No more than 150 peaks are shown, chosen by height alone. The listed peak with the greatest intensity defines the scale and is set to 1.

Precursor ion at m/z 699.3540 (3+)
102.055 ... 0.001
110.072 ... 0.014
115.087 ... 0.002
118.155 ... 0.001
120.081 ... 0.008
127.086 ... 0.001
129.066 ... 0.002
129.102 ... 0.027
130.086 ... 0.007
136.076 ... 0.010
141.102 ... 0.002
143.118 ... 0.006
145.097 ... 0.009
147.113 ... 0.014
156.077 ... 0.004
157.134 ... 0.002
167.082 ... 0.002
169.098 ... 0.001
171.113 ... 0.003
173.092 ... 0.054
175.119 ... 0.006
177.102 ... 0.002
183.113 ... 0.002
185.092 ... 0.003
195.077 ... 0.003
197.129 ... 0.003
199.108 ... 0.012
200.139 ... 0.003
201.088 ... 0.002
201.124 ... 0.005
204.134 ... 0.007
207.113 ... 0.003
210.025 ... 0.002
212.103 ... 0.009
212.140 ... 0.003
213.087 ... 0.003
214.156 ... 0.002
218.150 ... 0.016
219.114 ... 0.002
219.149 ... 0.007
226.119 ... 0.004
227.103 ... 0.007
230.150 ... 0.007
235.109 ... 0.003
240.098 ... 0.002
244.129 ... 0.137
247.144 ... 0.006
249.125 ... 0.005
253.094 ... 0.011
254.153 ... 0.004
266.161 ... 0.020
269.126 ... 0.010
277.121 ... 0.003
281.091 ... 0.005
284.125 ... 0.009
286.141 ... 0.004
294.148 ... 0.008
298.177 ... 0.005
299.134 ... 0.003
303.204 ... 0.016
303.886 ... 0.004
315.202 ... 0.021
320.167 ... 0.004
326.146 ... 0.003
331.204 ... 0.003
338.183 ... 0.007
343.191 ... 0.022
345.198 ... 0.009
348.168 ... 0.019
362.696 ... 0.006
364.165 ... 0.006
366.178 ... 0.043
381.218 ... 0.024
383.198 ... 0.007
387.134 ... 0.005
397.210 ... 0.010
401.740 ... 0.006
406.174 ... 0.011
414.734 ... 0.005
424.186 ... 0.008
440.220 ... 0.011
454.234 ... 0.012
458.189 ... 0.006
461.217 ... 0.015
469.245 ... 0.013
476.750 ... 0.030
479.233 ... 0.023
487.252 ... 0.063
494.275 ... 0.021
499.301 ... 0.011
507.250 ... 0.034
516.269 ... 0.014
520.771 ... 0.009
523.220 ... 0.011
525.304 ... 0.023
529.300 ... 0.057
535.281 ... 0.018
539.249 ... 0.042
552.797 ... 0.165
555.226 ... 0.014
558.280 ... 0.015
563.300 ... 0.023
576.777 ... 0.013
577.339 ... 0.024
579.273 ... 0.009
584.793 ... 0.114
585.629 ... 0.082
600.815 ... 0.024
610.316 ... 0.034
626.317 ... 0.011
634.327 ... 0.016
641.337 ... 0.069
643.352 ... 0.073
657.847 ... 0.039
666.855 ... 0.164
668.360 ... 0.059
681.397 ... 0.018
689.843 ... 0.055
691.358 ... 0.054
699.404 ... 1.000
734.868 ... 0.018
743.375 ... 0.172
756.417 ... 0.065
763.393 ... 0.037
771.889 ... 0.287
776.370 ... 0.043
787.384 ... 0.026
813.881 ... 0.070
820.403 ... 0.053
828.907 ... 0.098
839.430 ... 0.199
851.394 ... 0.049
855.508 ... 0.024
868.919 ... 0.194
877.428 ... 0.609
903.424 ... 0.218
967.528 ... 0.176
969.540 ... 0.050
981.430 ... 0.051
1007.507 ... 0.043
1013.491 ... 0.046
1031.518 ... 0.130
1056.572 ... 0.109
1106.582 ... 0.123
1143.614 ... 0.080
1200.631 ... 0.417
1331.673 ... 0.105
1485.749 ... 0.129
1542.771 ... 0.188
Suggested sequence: TAAVPNGPGMGSSNVIRPGEGK 99%
Mods: none
Formula: C87H146N28O30S
Theoretical neutral mass: 2095.0480 Da
Precursor mass error: -3.7 ppm
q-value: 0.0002
Source protein: Uncharacterized protein (PPAR00522_LOCUS4648, A0A7S0UPC8)
Measured neutral mass: 2095.040 Da
Residues the ladder does not order: T1-A2, P8-G9, V15-I16, P18-E20
Fragment ions: 102.055 = imm E, 129.102 = y1-H2O, 130.086 = y1-NH3, 143.118 = internal-AV-CO, 145.097 = a2, 147.113 = y1, 171.113 = internal-AV, 173.092 = b2, 197.129 = internal-VP, 204.134 = y2, 212.103 = internal-PN, 226.119 = b3-H2O, 244.129 = b3, 269.126 = internal-PNG, 284.125 = internal-PGE, 315.202 = a4, 326.146 = internal-NGPG, 343.191 = b4, 366.178 = internal-PNGP, 469.245 = y5-H2O, 487.252 = y5, 563.300 = y11-H2O^2, 600.815 = y12^2, 626.317 = y6-NH3, 643.352 = y6, 734.868 = y15-NH3^2, 743.375 = y15^2, 771.889 = y16^2, 820.403 = y17-NH3^2, 828.907 = y17^2, 855.508 = y8, 868.919 = y18-NH3^2, 877.428 = y18^2, 969.540 = y9, 1056.572 = y10, 1143.614 = y11, 1200.631 = y12, 1331.673 = y13, 1485.749 = y15, 1542.771 = y16

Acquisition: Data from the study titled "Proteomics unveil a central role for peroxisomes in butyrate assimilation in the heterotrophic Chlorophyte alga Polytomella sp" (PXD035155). Biological source: Polytomella sp. SAG 198.80. Sample details: strain: SAG 198.80; material: cells; medium: HBP medium with butyrate (1 gC/L); time: exponential growth phase. Peptides were generated by digestion with trypsin. Acquired on Q Exactive HF.